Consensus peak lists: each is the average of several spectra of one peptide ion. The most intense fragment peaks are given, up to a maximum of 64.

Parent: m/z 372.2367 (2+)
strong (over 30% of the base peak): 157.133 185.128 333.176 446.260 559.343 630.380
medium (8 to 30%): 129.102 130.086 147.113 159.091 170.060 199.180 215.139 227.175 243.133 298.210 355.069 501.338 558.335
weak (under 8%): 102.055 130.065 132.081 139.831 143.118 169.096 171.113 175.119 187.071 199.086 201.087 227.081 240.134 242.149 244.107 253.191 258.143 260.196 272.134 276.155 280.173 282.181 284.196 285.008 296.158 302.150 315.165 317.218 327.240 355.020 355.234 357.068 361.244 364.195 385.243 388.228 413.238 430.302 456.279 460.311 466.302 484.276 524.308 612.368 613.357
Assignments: 147.113 y1 +K, 276.155 y2 +E, 333.176 y3 +G, 446.260 y4 +I, 559.343 y5 +L, 280.173 y5^2, 630.380 y6 +A, 185.128 b2 +LA, 298.210 b3 +L, 129.102 y1-H2O, 130.086 y1-NH3, 258.143 y2-H2O, 315.165 y3-H2O, 612.368 y6-H2O, 613.357 y6-NH3, 157.133 a2, 143.118 int(IG-CO), 171.113 int(IG), 187.071 int(GE), 199.180 int(LI-CO), 227.175 int(LI), 284.196 int(LIG), 355.234 int(ALIG), 413.238 int(LIGE), 102.055 imm(E)
ID: LALIGEK (prob. 0.90)
Molecular formula: C34H62N8O10; Monoisotopic mass: 742.4589 Da; Matched intensity: 72%; Order not fixed by the main ion series: none

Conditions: Taxonomy: Escherichia coli. The fragments were produced by HCD.